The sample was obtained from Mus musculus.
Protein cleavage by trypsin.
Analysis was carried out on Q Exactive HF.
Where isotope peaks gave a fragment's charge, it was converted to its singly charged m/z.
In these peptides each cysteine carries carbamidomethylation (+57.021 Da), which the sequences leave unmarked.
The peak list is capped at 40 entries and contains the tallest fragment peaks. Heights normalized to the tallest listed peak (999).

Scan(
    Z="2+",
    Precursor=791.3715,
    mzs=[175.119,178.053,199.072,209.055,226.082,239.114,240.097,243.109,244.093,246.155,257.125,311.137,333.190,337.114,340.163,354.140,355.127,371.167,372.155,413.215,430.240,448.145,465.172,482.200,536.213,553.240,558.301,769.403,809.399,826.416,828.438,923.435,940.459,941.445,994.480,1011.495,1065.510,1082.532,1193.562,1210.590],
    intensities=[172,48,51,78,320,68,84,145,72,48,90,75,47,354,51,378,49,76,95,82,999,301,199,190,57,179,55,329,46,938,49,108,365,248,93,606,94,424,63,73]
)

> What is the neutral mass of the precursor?
It is 1580.728 Da, since (m/z − 1.00728) × 2 gives that value.

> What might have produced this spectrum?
{"ENQQAANGPNQPSAR": "99%"}

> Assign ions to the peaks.
430.24 is y4; 826.42 is y8; 1011.50 is y10; 1082.53 is y11; 354.14 is b3-H2O; 940.46 is y9; 769.40 is y7; 226.08 is b2-H2O; 482.20 is b4-H2O; 553.24 is b5-H2O; 175.12 is y1; 243.11 is int. NQ; 923.44 is y9-NH3; 372.16 is b3; 1065.51 is y11-NH3; 994.48 is y10-NH3; 257.13 is int. QQ; 413.22 is y4-NH3; 371.17 is int. NQQ; 1210.59 is y12; 244.09 is b2; 1193.56 is y12-NH3; 558.30 is y5; 340.16 is int. PNQ; 355.13 is b3-NH3; 246.16 is y2; 333.19 is y3; 809.40 is y8-NH3

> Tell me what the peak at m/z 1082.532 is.
The ion observed at m/z 1082.532 is y11. It represents the last 11 residues (AANGPNQPSAR), charge 1+.